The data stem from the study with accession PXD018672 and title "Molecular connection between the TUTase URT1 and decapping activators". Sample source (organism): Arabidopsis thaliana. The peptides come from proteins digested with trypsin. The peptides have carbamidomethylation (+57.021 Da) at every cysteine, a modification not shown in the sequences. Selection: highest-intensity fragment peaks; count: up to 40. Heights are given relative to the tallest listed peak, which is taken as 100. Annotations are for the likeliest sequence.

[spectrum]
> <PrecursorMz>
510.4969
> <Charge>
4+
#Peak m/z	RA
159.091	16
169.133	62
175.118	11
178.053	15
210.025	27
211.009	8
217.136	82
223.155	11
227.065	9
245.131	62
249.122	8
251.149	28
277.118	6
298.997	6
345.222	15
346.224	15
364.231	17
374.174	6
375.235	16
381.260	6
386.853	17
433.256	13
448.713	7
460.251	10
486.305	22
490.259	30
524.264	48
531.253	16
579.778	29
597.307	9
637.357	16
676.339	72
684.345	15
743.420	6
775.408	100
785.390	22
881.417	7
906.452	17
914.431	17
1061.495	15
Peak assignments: y1 +R = 175.118 | y3 +LG = 345.222 | y4 +D = 460.251 | y5 +H = 597.307 | y6 +S = 684.345 | y7 +T = 785.390 | y8 +E = 914.431 | y9 +F = 1061.495 | y9^2 = 531.253 | y10^2 +P = 579.778 | y10^3 = 386.853 | b2 +HL = 251.149 | b3 +I = 364.231 | b4 +C = 524.264 | b5 +I = 637.357 | b7 +ED = 881.417 | y8-18^2 = 448.713 | b3-18 = 346.224 | a2 = 223.155
Proposed peptides: {"HLICIEDPFETSHDLGR": 0.99}
Modifications: only the fixed ones
Calculated mass: 2037.9578 Da
Error: +0.3 ppm
Intensity explained: 36%
Bonds covered: 13 of 16
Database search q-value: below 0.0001
Measured neutral mass: 2037.958 Da